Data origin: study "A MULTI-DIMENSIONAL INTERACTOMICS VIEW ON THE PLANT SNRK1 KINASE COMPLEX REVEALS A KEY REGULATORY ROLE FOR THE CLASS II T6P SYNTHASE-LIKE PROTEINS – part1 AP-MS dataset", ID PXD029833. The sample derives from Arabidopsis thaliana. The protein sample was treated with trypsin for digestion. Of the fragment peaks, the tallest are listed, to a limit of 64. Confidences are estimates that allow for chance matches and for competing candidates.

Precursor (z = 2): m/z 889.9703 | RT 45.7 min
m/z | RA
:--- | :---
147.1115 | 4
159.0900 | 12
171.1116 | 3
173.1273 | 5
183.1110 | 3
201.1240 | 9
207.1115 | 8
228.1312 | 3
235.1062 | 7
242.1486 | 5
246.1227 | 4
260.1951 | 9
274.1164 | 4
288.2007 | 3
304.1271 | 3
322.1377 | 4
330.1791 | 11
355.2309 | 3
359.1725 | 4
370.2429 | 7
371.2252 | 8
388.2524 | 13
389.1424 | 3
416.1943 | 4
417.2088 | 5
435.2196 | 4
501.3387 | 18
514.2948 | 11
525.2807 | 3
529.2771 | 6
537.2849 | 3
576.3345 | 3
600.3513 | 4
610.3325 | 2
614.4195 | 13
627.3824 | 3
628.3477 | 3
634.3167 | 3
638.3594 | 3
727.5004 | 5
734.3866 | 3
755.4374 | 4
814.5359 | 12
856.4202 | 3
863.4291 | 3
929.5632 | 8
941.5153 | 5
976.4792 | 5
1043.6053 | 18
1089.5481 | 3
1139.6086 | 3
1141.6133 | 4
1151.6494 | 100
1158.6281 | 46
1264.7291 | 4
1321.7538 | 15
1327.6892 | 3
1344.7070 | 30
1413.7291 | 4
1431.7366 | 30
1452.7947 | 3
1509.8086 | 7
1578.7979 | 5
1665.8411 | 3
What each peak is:
y1	147.1115
y2	260.1951
y3	388.2524
y4	501.3387
y5	614.4195
y6	727.5004
y7	814.5359
y8	929.5632
y9	1043.6053
y10	1158.6281
y11	1344.7070
y12	1431.7366
y13	1578.7979
y14	1665.8411
b2	201.1240
b4	435.2196
y3-H2O	370.2429
y3-NH3	371.2252
y10-NH3	1141.6133
y11-NH3	1327.6892
y12-H2O	1413.7291
b2-H2O	183.1110
b3-H2O	330.1791
b4-H2O	417.2088
a2	173.1273
int SF-CO	207.1115
int SF	235.1062
int LQ	242.1486
int SW-CO	246.1227
int SW	274.1164
int SFS-H2O	304.1271
int SFS	322.1377
int LLQ	355.2309
int SWD	389.1424
imm(W)	159.0900
Best candidate: LSFSWDNDSLLLQLK
Conf.: 99%
Next best: none
Modified residues: none
Chemical formula: C82H127N19O25
Calculated monoisotopic mass: 1777.9251 Da
Explained intensity: 60%
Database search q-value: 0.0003
Protein match: Alpha,alpha-trehalose-phosphate synthase [UDP-forming] 5 (TPS5, O23617)
Protein positions: 81-95
Neutral mass: 1777.926 Da